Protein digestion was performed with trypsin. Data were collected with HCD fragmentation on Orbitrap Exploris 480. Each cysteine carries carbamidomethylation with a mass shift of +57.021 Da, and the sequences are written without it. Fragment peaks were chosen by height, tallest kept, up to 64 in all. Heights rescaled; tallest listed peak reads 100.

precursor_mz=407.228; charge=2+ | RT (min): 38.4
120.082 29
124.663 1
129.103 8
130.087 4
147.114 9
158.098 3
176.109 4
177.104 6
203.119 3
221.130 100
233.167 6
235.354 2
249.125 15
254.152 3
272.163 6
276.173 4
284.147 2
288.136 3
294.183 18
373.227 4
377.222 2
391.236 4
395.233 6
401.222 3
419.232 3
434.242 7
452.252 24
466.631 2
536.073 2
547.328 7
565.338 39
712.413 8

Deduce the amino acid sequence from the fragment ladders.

Converting the precursor at m/z 407.228 (2+) to neutral mass gives 812.441 Da.

Start at 19.018 (water plus a proton) and follow the y series from the C-terminus:
y1 147.114: +128.096 = K
y2 294.183: +147.069 = F
y3 395.233: +101.050 = T
y4 452.252: +57.019 = G
y5 565.338: +113.086 = L/I
y6 712.413: +147.075 = F
Difference between MH+ and the last y ion: 101.04 = T

The b ladder begins at 1.007 (a proton) and is read from the N-terminus:
b2 249.125: +248.118 = possibly F + T
b4 419.232: +170.107 = possibly A + V, or G + L/I
What is left from the last b ion to MH+ less water: 376.21 = a gap of unknown composition

The peptide matched here is TFIGTFK; its mass is calculated as 812.443 Da. Caveat: nothing in these steps tells L from I.

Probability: 99%
Fragment ions: imm F at 120.08; y1-18 at 129.10; y1-17 at 130.09; y1 at 147.11; a2 at 221.13; b2 at 249.13; int IGT-18 at 254.15; int IGT at 272.16; y2-18 at 276.17; y2 at 294.18; y3-18 at 377.22; a4 at 391.24; y3 at 395.23; b4-18 at 401.22; b4 at 419.23; y4-18 at 434.24; y4 at 452.25; y5-18 at 547.33; y5 at 565.34; y6 at 712.41